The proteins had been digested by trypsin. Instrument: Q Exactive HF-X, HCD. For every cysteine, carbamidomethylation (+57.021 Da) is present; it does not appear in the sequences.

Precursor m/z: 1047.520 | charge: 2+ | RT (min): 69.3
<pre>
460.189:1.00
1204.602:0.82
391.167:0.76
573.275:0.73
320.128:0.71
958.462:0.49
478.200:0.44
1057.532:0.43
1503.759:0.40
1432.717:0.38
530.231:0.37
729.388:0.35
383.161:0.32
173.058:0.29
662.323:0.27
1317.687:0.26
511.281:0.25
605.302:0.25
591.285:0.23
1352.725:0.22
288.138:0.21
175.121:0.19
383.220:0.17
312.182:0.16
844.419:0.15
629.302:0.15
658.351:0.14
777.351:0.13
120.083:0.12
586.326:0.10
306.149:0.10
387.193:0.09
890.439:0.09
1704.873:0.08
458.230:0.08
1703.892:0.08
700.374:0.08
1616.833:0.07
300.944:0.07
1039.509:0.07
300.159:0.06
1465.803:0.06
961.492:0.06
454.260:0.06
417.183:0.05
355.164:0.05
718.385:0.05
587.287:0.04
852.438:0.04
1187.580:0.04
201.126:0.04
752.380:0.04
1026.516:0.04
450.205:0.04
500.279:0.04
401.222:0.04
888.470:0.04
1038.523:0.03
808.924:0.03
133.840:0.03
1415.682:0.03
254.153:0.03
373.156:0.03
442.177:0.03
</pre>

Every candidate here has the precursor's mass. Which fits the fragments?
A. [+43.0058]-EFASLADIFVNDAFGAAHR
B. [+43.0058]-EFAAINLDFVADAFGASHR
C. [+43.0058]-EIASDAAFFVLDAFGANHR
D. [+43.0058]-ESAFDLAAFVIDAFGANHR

Pick A, [+43.0058]-EFASLADIFVNDAFGAAHR.

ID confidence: 90%
Assigned peaks: 120.083 -> immonium F | 173.058 -> b1 | 175.121 -> y1 | 201.126 -> internal SL | 288.138 -> internal FAS-H2O | 300.159 -> internal LAD | 306.149 -> internal FAS | 312.182 -> y2 | 320.128 -> b2 | 373.156 -> b3-H2O | 383.220 -> y3 | 387.193 -> internal SLAD | 391.167 -> b3 | 450.205 -> a4 | 454.260 -> y4 | 460.189 -> b4-H2O | 478.200 -> b4 | 511.281 -> y5 | 573.275 -> b5-H2O | 591.285 -> b5 | 658.351 -> y6 | 662.323 -> b6 | 729.388 -> y7 | 752.380 -> y14²⁺ | 777.351 -> b7 | 808.924 -> y15²⁺ | 844.419 -> y8 | 852.438 -> y16²⁺ | 890.439 -> b8 | 958.462 -> y9 | 961.492 -> y18²⁺ | 1038.523 -> parent-H2O²⁺ | 1057.532 -> y10 | 1187.580 -> y11-NH3 | 1204.602 -> y11 | 1317.687 -> y12 | 1415.682 -> y13-NH3 | 1432.717 -> y13 | 1503.759 -> y14 | 1616.833 -> y15